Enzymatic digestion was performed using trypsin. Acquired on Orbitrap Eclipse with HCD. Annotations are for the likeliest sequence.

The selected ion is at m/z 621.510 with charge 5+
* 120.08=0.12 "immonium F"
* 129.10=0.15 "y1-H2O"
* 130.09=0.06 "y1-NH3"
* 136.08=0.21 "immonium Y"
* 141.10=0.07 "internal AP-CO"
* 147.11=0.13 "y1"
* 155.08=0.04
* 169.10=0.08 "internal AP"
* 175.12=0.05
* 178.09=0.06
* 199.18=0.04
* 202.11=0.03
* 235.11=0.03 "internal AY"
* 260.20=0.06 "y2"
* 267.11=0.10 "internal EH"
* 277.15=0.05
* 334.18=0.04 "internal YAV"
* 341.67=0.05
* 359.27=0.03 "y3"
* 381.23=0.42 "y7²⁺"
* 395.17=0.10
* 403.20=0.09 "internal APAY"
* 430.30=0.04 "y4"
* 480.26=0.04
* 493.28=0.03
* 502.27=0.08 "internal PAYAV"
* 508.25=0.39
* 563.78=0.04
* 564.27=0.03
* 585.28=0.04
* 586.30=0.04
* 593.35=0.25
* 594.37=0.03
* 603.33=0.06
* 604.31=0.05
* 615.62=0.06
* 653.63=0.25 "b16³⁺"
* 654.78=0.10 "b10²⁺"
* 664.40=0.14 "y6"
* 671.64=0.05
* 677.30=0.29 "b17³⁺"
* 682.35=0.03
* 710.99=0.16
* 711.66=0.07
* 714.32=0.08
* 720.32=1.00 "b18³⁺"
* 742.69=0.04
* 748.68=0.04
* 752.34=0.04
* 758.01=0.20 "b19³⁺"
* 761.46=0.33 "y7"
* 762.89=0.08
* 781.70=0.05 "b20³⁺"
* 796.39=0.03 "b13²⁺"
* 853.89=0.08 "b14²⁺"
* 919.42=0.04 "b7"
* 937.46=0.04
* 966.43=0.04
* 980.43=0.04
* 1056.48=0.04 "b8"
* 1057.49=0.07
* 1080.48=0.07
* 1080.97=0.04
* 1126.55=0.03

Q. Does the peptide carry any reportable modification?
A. None to report.

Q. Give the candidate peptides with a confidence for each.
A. FRDEELEHHDIGLDHDAELAPAYAVLK (almost certain)